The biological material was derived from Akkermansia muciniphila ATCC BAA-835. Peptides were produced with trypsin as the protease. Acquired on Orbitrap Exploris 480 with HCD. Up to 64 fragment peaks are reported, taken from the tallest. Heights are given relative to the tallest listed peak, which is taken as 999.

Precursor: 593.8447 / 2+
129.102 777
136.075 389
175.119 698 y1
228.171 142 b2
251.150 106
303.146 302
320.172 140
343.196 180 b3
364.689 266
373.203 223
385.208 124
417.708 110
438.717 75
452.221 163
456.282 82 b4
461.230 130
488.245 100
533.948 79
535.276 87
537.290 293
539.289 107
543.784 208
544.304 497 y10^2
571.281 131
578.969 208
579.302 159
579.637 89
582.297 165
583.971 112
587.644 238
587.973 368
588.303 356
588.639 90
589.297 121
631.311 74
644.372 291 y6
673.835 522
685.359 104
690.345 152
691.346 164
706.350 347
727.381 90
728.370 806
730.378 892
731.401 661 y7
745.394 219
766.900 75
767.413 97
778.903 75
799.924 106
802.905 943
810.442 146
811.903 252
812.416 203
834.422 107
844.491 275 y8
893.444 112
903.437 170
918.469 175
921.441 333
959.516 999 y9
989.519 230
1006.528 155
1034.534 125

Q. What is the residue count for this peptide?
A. Residue count: 11.

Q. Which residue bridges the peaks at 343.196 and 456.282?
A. The match is leucine or isoleucine (L/I): gap 113.086, residue mass 113.084.

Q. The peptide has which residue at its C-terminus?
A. Arginine (R).

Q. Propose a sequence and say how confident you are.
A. VKDISGLTPTR 0.99

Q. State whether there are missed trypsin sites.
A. Total missed: 1 (after K2).

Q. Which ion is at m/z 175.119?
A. At m/z 175.119: y1, corresponding to the last residue (R), charge 1+.

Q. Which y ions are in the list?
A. y1, y6, y7, y8, y9 and y10.

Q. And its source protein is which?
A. Polyphosphate kinase (ppk, B2UQN5), residues 65 to 75.